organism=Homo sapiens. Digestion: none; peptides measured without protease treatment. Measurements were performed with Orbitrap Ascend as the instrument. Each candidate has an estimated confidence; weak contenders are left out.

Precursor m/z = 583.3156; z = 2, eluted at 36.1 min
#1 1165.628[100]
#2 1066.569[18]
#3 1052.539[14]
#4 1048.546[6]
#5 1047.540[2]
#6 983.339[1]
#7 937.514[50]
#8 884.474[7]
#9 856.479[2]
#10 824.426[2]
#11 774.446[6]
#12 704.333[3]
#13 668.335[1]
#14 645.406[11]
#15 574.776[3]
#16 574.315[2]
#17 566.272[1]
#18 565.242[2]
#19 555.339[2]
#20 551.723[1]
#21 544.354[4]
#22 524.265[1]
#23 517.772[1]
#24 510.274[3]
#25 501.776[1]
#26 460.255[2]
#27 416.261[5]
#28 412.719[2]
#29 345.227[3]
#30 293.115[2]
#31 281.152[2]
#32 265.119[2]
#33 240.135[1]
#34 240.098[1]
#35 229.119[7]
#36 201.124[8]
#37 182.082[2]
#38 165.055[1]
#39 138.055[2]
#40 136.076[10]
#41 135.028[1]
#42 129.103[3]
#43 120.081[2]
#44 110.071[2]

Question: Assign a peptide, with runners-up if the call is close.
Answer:
1) VEYETKAGRI (firm)

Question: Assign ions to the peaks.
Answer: y3 (345.227), y4 (416.261), y5 (544.354), y6 (645.406), y7 (774.446), y8 (937.514), y9 (1066.569), b2 (229.119), b9^2 (517.772), y8-H2O^2 (460.255), y9-H2O (1048.546), a2 (201.124), precursor-H2O^2 (574.315), precursor (1165.628), int EY-CO (265.119), int EY (293.115), Imm-Y (136.076)

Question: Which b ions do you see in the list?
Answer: b2 and b9.

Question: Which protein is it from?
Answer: NADPH--cytochrome P450 reductase (POR, P16435), residues 476 to 485.

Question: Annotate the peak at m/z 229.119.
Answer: m/z 229.119 is labelled b2, which refers to the first 2 residues (VE), charge 1+.